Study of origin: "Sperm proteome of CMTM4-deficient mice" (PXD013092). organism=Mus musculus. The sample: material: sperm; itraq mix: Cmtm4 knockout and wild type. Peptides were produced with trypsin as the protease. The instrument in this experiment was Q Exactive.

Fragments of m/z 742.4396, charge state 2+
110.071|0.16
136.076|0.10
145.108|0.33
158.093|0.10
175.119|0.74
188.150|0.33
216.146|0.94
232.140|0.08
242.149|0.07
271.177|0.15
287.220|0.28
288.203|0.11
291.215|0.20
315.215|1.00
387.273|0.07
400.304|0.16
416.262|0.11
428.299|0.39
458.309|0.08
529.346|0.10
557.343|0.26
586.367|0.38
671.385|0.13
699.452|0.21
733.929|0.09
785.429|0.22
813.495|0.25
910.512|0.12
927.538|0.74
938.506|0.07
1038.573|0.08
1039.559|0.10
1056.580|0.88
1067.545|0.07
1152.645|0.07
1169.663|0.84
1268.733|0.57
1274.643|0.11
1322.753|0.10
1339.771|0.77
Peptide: (itraq4)-AVLENNLGAAVLR (confident, 99%)
Mods: an iTRAQ 4-plex tag on the N-terminus
Elemental formula: C62[13C]3H114N19[15N]O19
Calculated mass: 1482.8640 Da
Mass error: +0.4 ppm
Bond coverage: 12 of 12
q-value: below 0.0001
Protein's organism: Mus musculus
Measured neutral mass: 1482.865 Da
Residues whose order the peaks leave open: none
Assignments: tag ion at 145.108 | y1-NH3+ at 158.093 | y1+ at 175.119 | a1+ at 188.150 | b1+ at 216.146 | int(LGA) at 242.149 | y2-NH3+ at 271.177 | a2+ at 287.220 | y2+ at 288.203 | b2+ at 315.215 | y3+ at 387.273 | a3+ at 400.304 | b3+ at 428.299 | y4+ at 458.309 | y5+ at 529.346 | b4+ at 557.343 | y6+ at 586.367 | b5+ at 671.385 | y7+ at 699.452 | prec-NH3++ at 733.929 | b6+ at 785.429 | y8+ at 813.495 | y9-NH3+ at 910.512 | y9+ at 927.538 | b8-NH3+ at 938.506 | y10-H2O+ at 1038.573 | y10-NH3+ at 1039.559 | y10+ at 1056.580 | y11-NH3+ at 1152.645 | y11+ at 1169.663 | y12+ at 1268.733